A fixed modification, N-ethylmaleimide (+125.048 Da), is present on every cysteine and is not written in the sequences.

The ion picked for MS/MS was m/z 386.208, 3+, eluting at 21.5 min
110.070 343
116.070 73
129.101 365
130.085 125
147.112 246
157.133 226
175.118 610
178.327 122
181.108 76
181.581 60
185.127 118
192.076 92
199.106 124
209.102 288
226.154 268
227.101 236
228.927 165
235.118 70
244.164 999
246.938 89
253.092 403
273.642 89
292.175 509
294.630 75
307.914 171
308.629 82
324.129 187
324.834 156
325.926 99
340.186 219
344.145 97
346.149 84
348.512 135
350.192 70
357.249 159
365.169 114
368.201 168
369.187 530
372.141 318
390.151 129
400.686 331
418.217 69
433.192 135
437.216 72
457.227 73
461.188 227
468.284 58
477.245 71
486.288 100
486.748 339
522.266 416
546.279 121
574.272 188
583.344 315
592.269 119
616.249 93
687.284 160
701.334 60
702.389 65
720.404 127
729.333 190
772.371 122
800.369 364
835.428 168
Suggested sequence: IAHDHPELPK (prob. 0.99)
Molecular formula: C52H81N15O15 | Calculated monoisotopic mass: 1155.6037 Da | Share of listed intensity explained: 69% | Bonds covered: 9 of 9 | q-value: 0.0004 | Observed mass: 1155.602 Da
Annotated peaks: y2 at 244.164; y5^2+ at 292.175; y9^2+ at 522.266; int. HD at 253.092; y1-18 at 129.101; b7 at 800.369; imm. H at 110.070; y8^2+ at 486.748; b7^2+ at 400.686; y5 at 583.344; int. AH at 209.102; y2-18 at 226.154; y1 at 147.112; int. PE at 227.101; int. AHDH at 461.188; a2 at 157.133; int. PEL at 340.186; b5 at 574.272; int. AHD at 324.129; y7 at 835.428; y3 at 357.249; y8^3+ at 324.834; y9^3+ at 348.512; int. HDH at 390.151; y6 at 720.404; y1-17 at 130.085; int. PE-28 at 199.106; a7 at 772.371; a5 at 546.279; b2 at 185.127; y4 at 486.288; int. AH-28 at 181.108; b8^2+ at 457.227; b4 at 437.216; int. HPEL at 477.245; int. HP at 235.118; y7^2+ at 418.217; y6-18 at 702.389; y4-18 at 468.284

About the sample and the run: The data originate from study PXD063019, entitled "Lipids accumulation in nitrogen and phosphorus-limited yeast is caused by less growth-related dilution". Species in the dataset: Yarrowia lipolytica and Rhodotorula toruloides. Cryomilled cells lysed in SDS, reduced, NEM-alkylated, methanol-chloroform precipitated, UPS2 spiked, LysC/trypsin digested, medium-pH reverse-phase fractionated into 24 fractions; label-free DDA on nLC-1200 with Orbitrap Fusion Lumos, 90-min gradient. Recorded for this sample: strain: IFO0880; material: cells; method: label-free data-dependent acquisition, Orbitrap Fusion Lumos. The protease used was trypsin. Fragmentation: HCD.